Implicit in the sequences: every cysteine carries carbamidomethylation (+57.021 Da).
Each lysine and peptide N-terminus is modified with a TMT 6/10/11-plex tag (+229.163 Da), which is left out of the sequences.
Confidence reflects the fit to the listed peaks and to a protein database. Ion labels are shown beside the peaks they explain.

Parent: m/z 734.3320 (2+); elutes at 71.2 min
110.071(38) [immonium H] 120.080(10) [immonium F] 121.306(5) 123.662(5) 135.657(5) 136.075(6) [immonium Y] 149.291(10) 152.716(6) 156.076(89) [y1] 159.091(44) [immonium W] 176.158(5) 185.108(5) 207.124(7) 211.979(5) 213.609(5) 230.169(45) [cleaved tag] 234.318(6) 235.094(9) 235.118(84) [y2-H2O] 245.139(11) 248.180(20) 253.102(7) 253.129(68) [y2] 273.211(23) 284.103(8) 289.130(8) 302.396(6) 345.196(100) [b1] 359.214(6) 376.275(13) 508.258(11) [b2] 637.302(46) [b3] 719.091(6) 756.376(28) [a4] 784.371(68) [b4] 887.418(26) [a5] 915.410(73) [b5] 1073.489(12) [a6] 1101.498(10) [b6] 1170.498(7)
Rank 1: DYEFMWNPH (99%)
Elemental formula: C66[13C]4H91N14[15N]O18S
Monoisotopic mass: 1466.6492 Da
Precursor error: +0.2 ppm
Matched intensity: 80%
Bonds covered: 8 of 8
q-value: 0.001
Observed mass: 1466.649 Da

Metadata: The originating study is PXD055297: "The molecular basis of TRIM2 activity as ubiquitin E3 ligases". The study's record names Homo sapiens and Mus musculus. The sample: method: TMT isobaric labelling, high pH reversed-phase fractionation, nanoLC-MS/MS DDA; fraction: fraction 10. Cleaved with trypsin. MS/MS fragmentation: HCD.